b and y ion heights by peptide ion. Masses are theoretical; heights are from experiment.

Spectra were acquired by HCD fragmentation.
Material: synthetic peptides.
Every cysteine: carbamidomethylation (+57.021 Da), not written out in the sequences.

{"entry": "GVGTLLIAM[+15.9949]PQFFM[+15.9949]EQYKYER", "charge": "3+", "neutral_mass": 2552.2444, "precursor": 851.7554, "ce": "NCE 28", "peaks": [[157.097,110,"b(2)+"],[175.119,90,"y(1)+"],[214.119,50,"b(3)+"],[304.162,40,"y(2)+"],[315.166,110,"b(4)+"],[428.250,60,"b(5)+"],[467.225,130,"y(3)+"],[541.334,50,"b(6)+"],[595.320,60,"y(4)+"],[728.832,40,"y(10)++"],[758.383,90,"y(5)+"],[792.861,20,"y(11)++"],[841.388,999,"y(12)++"],[886.442,120,"y(6)+"],[914.905,190,"y(13)++"],[950.424,320,"y(14)++"],[1006.966,330,"y(15)++"],[1015.484,60,"y(7)+"],[1063.508,230,"y(16)++"],[1120.050,70,"y(17)++"],[1162.520,60,"y(8)+"],[1199.084,50,"y(19)++"],[1456.657,80,"y(10)+"],[1584.715,30,"y(11)+"],[1681.768,180,"y(12)+"]]}

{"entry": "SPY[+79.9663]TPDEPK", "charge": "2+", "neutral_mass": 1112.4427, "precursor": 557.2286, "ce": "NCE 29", "peaks": [[147.113,40,"y(1)+"],[185.092,90,"b(2)+"],[244.166,400,"y(2)+"],[373.208,60,"y(3)+"],[428.122,50,"b(3)+"],[513.713,999,"y(8)++"],[529.169,170,"b(4)+"],[585.288,260,"y(5)+"],[686.336,150,"y(6)+"],[741.249,90,"b(6)+"],[870.292,140,"b(7)+"],[929.365,300,"y(7)+"],[1026.418,30,"y(8)+"]]}

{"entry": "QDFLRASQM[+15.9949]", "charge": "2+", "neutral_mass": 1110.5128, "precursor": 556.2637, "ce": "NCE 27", "peaks": [[166.053,999,"y(1)+"],[244.093,217,"b(2)+"],[294.112,87,"y(2)+"],[381.144,65,"y(3)+"],[391.161,109,"b(3)+"],[452.181,65,"y(4)+"],[608.282,478,"y(5)+"],[660.346,65,"b(5)+"],[721.366,413,"y(6)+"],[731.383,65,"b(6)+"],[818.416,130,"b(7)+"],[868.435,434,"y(7)+"],[946.474,282,"b(8)+"],[983.461,174,"y(8)+"]]}

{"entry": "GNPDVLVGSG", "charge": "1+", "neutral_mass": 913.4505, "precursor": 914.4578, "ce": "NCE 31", "peaks": [[172.072,120,"b(2)+"],[220.093,70,"y(3)+"],[319.161,80,"y(4)+"],[384.151,360,"b(4)+"],[432.245,150,"y(5)+"],[483.220,999,"b(5)+"],[531.314,50,"y(6)+"],[596.304,929,"b(6)+"],[695.372,400,"b(7)+"],[743.393,160,"y(8)+"],[752.394,110,"b(8)+"],[839.426,40,"b(9)+"]]}

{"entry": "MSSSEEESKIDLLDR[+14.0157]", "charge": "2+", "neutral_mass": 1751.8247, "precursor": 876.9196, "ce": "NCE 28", "peaks": [[189.135,629,"y(1)+"],[219.080,50,"b(2)+"],[304.162,130,"y(2)+"],[417.246,110,"y(3)+"],[522.186,50,"b(5)+"],[530.330,470,"y(4)+"],[616.330,200,"y(10)++"],[645.357,569,"y(5)+"],[651.229,120,"b(6)+"],[680.851,240,"y(11)++"],[724.367,340,"y(12)++"],[758.441,819,"y(6)+"],[767.883,949,"y(13)++"],[780.272,120,"b(7)+"],[811.399,819,"y(14)++"],[886.536,490,"y(7)+"],[973.568,999,"y(8)+"],[995.399,140,"b(9)+"],[1102.610,589,"y(9)+"],[1108.483,240,"b(10)+"],[1223.510,320,"b(11)+"],[1231.653,709,"y(10)+"],[1360.695,190,"y(11)+"],[1447.728,60,"y(12)+"],[1564.705,230,"b(14)+"]]}